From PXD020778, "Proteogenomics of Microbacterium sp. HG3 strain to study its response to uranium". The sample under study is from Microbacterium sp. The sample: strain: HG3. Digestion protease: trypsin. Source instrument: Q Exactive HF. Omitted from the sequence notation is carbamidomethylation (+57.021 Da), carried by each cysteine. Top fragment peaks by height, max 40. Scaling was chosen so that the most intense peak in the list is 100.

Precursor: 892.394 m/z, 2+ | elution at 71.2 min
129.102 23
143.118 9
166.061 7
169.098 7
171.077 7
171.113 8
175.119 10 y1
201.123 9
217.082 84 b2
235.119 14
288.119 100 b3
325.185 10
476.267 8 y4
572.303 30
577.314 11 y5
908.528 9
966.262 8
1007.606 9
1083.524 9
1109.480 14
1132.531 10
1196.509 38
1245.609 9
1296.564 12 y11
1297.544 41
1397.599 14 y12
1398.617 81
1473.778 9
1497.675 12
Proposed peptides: {"TDAVTTSDDWDTLGMR": "90%"}
Modified residues: none
Monoisotopic mass: 1782.7730 Da
Share of listed intensity explained: 39%
Bond coverage: 7 of 15
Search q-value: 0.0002
Measured neutral mass: 1782.773 Da